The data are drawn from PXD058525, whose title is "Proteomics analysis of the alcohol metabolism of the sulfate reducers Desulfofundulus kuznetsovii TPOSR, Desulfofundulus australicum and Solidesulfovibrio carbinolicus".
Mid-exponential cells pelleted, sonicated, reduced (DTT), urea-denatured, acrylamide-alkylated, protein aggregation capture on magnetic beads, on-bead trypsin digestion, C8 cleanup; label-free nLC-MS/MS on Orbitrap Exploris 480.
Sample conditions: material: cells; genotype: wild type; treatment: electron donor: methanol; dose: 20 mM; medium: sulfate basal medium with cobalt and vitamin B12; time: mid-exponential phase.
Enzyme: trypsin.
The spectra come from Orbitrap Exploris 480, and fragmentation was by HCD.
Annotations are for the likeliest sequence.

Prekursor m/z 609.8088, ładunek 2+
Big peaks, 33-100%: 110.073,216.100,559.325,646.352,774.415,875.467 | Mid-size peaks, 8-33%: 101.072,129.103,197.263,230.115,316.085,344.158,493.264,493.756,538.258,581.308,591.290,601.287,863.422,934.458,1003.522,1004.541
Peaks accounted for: 101.072 is imm. Q | 216.100 is b2 | 230.115 is QT internal | 344.158 is b3 | 493.264 is y9-H2O 2+ | 493.756 is y9-NH3 2+ | 559.325 is y5 | 601.287 is precursor-NH3 2+ | 646.352 is y6 | 774.415 is y7 | 875.467 is y8 | 1003.522 is y9
Candidate: TNQTQSPSISR
Chance of being right: 99%
PTMs: none; Elemental formula: C48H83N17O20; Monoisotopic mass: 1217.6000 Da; Precursor mass error: +2.5 ppm; Share of listed intensity explained: 72%; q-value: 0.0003; Source protein: Uncharacterized protein (C3Y92_20510, A0A4P6HS03); Measured neutral mass: 1217.603 Da